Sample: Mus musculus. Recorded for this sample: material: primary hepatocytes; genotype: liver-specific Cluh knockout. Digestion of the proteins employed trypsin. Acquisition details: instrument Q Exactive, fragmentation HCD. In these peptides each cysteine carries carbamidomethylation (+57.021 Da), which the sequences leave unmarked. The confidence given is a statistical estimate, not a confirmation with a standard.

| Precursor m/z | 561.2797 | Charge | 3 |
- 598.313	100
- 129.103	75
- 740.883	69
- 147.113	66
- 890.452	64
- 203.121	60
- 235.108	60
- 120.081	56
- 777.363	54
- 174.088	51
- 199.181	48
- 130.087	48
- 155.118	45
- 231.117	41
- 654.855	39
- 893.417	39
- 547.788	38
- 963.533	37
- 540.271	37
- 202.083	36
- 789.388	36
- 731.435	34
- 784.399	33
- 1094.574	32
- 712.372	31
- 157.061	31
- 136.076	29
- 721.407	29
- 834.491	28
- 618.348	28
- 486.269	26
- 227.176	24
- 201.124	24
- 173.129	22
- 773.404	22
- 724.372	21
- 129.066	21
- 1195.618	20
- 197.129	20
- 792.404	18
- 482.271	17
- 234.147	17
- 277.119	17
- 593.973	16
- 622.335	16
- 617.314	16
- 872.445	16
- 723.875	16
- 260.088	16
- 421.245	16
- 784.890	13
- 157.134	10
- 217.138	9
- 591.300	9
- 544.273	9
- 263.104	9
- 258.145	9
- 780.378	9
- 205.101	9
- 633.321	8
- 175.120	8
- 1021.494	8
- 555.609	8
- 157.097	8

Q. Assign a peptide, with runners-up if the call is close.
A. NSGDLTMEIVRTSMK
Match confidence: firm, 99%

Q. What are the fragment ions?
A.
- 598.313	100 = y10^2
- 129.103	75 = y1-H2O
- 740.883	69 = y13^2
- 147.113	66 = y1
- 890.452	64 = ?
- 203.121	60 = ?
- 235.108	60 = ?
- 120.081	56 = ?
- 777.363	54 = ?
- 174.088	51 = a2
- 199.181	48 = ?
- 130.087	48 = y1-NH3
- 155.118	45 = ?
- 231.117	41 = ?
- 654.855	39 = y11^2
- 893.417	39 = ?
- 547.788	38 = y9^2
- 963.533	37 = y8
- 540.271	37 = ?
- 202.083	36 = b2
- 789.388	36 = ?
- 731.435	34 = ?
- 784.399	33 = y14^2
- 1094.574	32 = y9
- 712.372	31 = y12^2
- 157.061	31 = ?
- 136.076	29 = ?
- 721.407	29 = y6
- 834.491	28 = y7
- 618.348	28 = ?
- 486.269	26 = ?
- 227.176	24 = ?
- 201.124	24 = ?
- 173.129	22 = ?
- 773.404	22 = ?
- 724.372	21 = ?
- 129.066	21 = ?
- 1195.618	20 = y10
- 197.129	20 = ?
- 792.404	18 = ?
- 482.271	17 = y8^2
- 234.147	17 = ?
- 277.119	17 = ?
- 593.973	16 = ?
- 622.335	16 = y5
- 617.314	16 = ?
- 872.445	16 = ?
- 723.875	16 = ?
- 260.088	16 = int. SGD
- 421.245	16 = ?
- 784.890	13 = ?
- 157.134	10 = ?
- 217.138	9 = ?
- 591.300	9 = ?
- 544.273	9 = ?
- 263.104	9 = ?
- 258.145	9 = ?
- 780.378	9 = ?
- 205.101	9 = ?
- 633.321	8 = ?
- 175.120	8 = ?
- 1021.494	8 = ?
- 555.609	8 = prec-NH3^3
- 157.097	8 = ?

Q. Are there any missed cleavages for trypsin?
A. Uncut after R11; total 1.

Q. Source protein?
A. Solute carrier family 22 member 27 (Slc22a27, Q76M72), residues 310 to 324 (not unique: other genes encoding it, 1).